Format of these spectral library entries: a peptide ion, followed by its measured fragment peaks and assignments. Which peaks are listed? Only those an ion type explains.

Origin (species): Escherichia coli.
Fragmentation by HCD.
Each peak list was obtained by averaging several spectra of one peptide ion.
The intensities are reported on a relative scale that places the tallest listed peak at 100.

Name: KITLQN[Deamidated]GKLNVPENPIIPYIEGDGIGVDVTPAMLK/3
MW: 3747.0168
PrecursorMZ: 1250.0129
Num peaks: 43
261.12 9 int(PY)
325.19 4 int(NPI)
438.20 3 int(PENP)
456.32 3 b4
503.25 5 int(PYIE)
551.28 10 int(PENPI)
559.33 23 y5
584.38 6 b5
660.38 9 y6
675.30 6 int(PYIEGD)
699.40 13 b6
759.44 10 y7
767.42 5 b14-NH3++
775.93 12 b14++
815.95 4 b15-NH3++
824.46 12 b15++
872.49 7 b16-NH3++
874.47 11 y8
881.00 28 b16++
929.03 7 b17-NH3++
937.54 29 b17++
973.54 4 y9
994.52 4 y19++
997.61 3 b9
1030.56 22 y10
1099.60 3 y21++
1111.65 5 b10
1143.65 4 y11
1193.70 4 b11-NH3
1200.67 26 y12
1210.72 30 b11
1315.69 7 y13
1372.72 18 y14
1436.82 5 b13
1483.75 3 y15-H2O
1484.74 4 y15-NH3
1501.76 17 y15
1550.84 12 b14
1614.85 8 y16
1760.99 6 b16
1777.91 4 y17
1874.97 100 y18
1988.06 9 y19
Confidence: secure

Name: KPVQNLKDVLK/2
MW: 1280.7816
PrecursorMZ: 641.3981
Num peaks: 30
101.07 12 immonium Q
101.11 8 a1
129.10 100 y1-H2O
130.09 26 y1-NH3
147.11 38 y1
209.13 5 b2-NH3
226.15 10 b2
242.19 7 y2-H2O
260.20 19 y2
307.21 13 b3-H2O
325.19 8 int(PVQ)
325.22 6 b3
359.26 10 y3
439.23 7 int(PVQN)
462.27 9 b8++
474.29 6 y4
511.80 6 b9++
552.31 7 int(PVQNL)
577.35 24 y10++
602.39 5 y5
663.38 5 b6-NH3
680.41 9 b6
808.50 5 b7
829.52 7 y7
923.53 10 b8
940.55 7 y8-NH3
957.57 8 y8
1022.60 8 b9
1056.64 9 y9
1153.69 15 y10
Confidence: secure

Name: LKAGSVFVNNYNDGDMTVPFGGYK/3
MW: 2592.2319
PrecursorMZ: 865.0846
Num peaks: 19
242.19 5 b2
359.17 5 int(PFGG)
391.20 5 int(GSVF)
424.22 18 y4
522.24 7 int(PFGGY)
556.35 5 b6
571.29 7 y5
668.34 100 y6
703.42 6 b7
767.41 16 y7
802.49 5 b8
868.46 14 y8
916.53 6 b9
999.50 8 y9
1030.57 7 b10
1171.55 9 y11
1268.57 5 y12-H2O
1286.59 5 y12
1287.57 5 y12 isotope
Confidence: secure

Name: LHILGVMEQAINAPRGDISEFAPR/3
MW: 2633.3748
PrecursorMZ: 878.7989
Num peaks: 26
223.16 18 a2
251.15 100 b2
255.15 4 y2-NH3
272.17 3 y2
346.23 4 b3-H2O
364.24 64 b3
477.32 8 b4
490.28 7 y4
534.34 5 b5
633.41 8 b6
715.37 3 y13++
771.91 3 y14++
807.43 4 y15++
819.44 9 y7
841.11 8 y23+++
871.45 10 y16++
935.98 11 y17++
1001.50 30 y18++
1051.03 13 y19++
1079.55 73 y20++
1127.58 3 y21-NH3++
1136.09 85 y21++
1184.12 3 y22-NH3++
1192.64 73 y22++
1227.62 4 y11-NH3
1412.70 3 y13-NH3
Confidence: secure